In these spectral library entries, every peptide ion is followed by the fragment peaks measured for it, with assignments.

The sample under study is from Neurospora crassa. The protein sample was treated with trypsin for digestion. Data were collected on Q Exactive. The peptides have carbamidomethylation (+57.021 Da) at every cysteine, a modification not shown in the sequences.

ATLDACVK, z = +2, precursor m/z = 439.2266
145.097=100.00 = a2
592.277=93.95 = y5
100.076=93.51
129.103=74.76 = y1-H2O
187.144=65.67
477.250=64.50 = y4
120.081=61.18
173.093=54.98 = b2
175.119=51.07
136.062=48.29
147.113=46.29 = y1
347.103=46.09 = int. DAC
246.182=42.65 = y2
705.363=42.24 = y6
133.043=37.70 = imm(C(cam))
136.076=37.11
127.087=36.82
406.214=36.43 = y3
110.061=30.25
130.087=29.17 = y1-NH3
110.072=28.47
355.161=26.83
221.129=25.93
155.081=25.44 = b2-H2O
197.129=24.06
256.093=22.52
232.076=22.24
229.119=21.86
272.171=21.75
524.262=20.39
167.082=17.08
300.156=16.58 = int. LDA
183.149=16.46
232.112=16.25
101.072=15.98
496.268=15.89
112.087=15.75
115.087=15.48
369.180=15.44
341.190=15.16
P(correct): 0.99

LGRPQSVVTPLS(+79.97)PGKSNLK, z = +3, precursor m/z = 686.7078
120.081=100.00
129.103=66.89 = y1-H2O
801.928=38.38
738.428=31.84 = b7
406.736=30.18 = y8-H3PO4(2+)
110.072=26.81
837.497=26.22 = b8
175.119=25.42
183.149=25.37
938.542=24.60 = b9
147.113=24.32 = y1
136.076=23.74
801.427=23.73
355.720=23.47
511.803=19.29 = y10-H3PO4(2+)
1022.608=18.62 = y10-H3PO4
743.442=18.48 = y7
130.087=18.01 = y1-NH3
812.467=17.74 = y8-H3PO4
896.350=17.68
217.134=17.24
639.361=15.64 = b6
910.556=15.41
201.124=15.34
809.510=15.27
152.057=15.20
710.432=14.69 = a7
272.173=14.43
372.224=14.01 = y7(2+)
894.523=13.88
878.339=13.38
369.718=13.18 = b7(2+)
171.113=12.52 = b2
920.530=12.52 = b9-H2O
211.144=11.77
798.368=11.57
327.214=11.36 = b3
280.166=11.33
167.082=11.07
681.368=10.52
P(correct): 0.99

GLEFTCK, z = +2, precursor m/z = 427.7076
120.081=100.00 = imm(F)
143.118=73.05 = a2
129.103=31.71 = y1-H2O
147.113=21.17 = y1
307.144=20.26 = y2
130.087=20.02 = y1-NH3
175.120=19.02
241.072=17.22
110.072=16.49
171.113=15.11 = b2
207.113=13.22
136.076=12.78
408.192=11.67 = y3
376.221=9.89
169.134=9.61
136.062=8.38
197.130=8.33
173.129=8.33
410.250=8.17
618.344=8.05
411.235=7.59
305.183=7.51
133.043=7.48 = imm(C(cam))
102.055=7.34 = imm(E)
201.124=7.11
162.092=6.87
231.114=6.32 = int. FT-H2O
262.140=6.05
555.261=5.95 = y4
249.124=5.82 = int. FT
262.087=5.64 = int. TC
158.092=5.47
226.119=5.04
684.300=4.97 = y5
157.134=4.82
215.140=4.70
277.118=4.37 = int. EF
505.264=4.26
705.374=4.12
289.133=4.10 = y2-H2O
P(correct): 0.99

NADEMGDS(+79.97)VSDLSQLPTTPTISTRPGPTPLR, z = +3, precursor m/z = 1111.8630
846.478=100.00 = y16(2+)
696.903=52.83 = y13(2+)
186.088=37.08 = b2
1010.564=22.78 = y19(2+)
158.093=22.74 = a2
430.157=21.96 = b4
1168.146=21.85 = y22(2+)
903.021=19.25 = y17(2+)
175.119=18.29 = y1
1067.108=18.15 = y20(2+)
245.077=16.11 = int. DE
882.495=14.66
737.434=14.40 = y7
914.495=14.29
301.115=13.90 = b3
837.970=11.30 = y16-NH3(2+)
169.061=11.11 = b2-NH3
541.313=10.83 = y10(2+)
1169.124=10.70
1338.203=10.60 = y26-H3PO4(2+)
837.477=9.12 = y16-H2O(2+)
1252.682=8.98
747.427=8.29 = y14(2+)
120.081=8.18
141.066=7.43
468.175=6.90
824.468=6.84
284.087=6.82 = b3-NH3
341.219=6.62
129.103=6.43
413.129=6.33 = b4-NH3
967.053=6.32 = y18(2+)
1124.626=6.29 = y21(2+)
1404.226=5.98
283.105=5.85 = b3-H2O
376.117=5.84 = int. DEM
181.097=5.70
797.948=5.62 = y15(2+)
541.808=5.37
316.115=5.12 = int. ADE
P(correct): 0.90
Next best: NADEMGDSVS(+79.97)DLSQLPTTPTISTRPGPTPLR - 0.05